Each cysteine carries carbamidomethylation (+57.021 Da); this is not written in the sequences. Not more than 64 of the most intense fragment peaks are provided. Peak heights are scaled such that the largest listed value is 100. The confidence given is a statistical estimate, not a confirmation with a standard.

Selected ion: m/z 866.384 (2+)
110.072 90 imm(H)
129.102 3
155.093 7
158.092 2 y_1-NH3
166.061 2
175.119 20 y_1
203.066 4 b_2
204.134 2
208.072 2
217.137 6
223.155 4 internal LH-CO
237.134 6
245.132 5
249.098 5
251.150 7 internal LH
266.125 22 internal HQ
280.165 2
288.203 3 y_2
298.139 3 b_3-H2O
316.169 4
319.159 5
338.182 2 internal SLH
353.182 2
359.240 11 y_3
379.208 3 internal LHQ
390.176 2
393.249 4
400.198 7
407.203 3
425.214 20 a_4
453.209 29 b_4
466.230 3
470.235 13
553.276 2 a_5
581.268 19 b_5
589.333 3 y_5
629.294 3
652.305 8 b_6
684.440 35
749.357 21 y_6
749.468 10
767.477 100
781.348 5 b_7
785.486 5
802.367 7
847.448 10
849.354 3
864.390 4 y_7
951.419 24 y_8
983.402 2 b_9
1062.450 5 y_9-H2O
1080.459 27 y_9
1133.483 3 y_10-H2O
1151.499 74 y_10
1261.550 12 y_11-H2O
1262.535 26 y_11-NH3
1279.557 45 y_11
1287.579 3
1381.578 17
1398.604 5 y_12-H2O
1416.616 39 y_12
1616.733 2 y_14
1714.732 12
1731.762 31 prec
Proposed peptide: DSLHQAESDCTEALR
Chance of being right: 99%
Calculated monoisotopic mass: 1730.7530 Da
Share of listed intensity explained: 66%
Cleavages seen: 13 of 14
Measured neutral mass: 1730.753 Da

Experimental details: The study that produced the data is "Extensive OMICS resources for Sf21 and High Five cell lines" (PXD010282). Species in the dataset: Spodoptera frugiperda and Trichoplusia ni. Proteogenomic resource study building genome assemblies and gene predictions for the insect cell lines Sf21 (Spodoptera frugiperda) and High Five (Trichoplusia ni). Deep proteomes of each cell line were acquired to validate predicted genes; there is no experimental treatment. Experimental condition: strain: Sf21; material: cells; extract: tryptic peptides, high pH reversed-phase prefractionated; method: MaxQuant Andromeda peak list, HCD FTMS. The peptides result from digestion with trypsin. The software merged each recognised isotope cluster into one peak at charge 1.